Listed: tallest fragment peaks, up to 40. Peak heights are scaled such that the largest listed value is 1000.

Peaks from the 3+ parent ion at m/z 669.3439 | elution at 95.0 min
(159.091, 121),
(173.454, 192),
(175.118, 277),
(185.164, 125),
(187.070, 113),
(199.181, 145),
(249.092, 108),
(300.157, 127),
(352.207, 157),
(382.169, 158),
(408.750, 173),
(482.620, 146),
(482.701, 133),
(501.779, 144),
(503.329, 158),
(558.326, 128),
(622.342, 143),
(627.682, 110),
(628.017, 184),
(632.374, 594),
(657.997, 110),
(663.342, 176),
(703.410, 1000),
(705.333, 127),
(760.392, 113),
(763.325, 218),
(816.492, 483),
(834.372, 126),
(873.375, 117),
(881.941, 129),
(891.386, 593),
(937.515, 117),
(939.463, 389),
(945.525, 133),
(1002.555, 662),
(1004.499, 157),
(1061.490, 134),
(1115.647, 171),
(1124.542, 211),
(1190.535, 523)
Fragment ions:
175.118,y1 +R
503.329,y4 +SIK
632.374,y5 +E
703.410,y6 +A
352.207,y6++
816.492,y7 +L
408.750,y7++
945.525,y8 +E
1002.555,y9 +G
501.779,y9++
1115.647,y10 +L
558.326,y10++
622.342,y11++ +Q
881.941,y15++
939.463,y16++ +D
763.325,b6
382.169,b6++
891.386,b7 +Q
1061.490,b9 +LG
1190.535,b10 +E
873.375,b7-H2O
663.342,prec-H2O+++
187.070,int(GE)
300.157,int(LGE)
What it could be:
1) KDFNEEQLGELAESIKR, probability 0.99
Chemical formula: C86H140N24O31; Theoretical neutral mass: 2005.0116 Da; Precursor error: -0.9 ppm; Share of listed intensity explained: 76%; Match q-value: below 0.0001; Measured neutral mass: 2005.010 Da; Order not shown by the fragments: F3-E6, S14-K16

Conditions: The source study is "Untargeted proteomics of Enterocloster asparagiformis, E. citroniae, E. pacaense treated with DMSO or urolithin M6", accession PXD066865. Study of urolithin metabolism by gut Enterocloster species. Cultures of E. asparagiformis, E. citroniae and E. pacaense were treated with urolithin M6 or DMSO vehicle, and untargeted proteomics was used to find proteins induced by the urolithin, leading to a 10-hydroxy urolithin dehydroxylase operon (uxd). Sample details: material: cell lysate; treatment: vehicle (DMSO); time: 4 h. Proteins were subjected to digestion with trypsin. The data come from Orbitrap Fusion.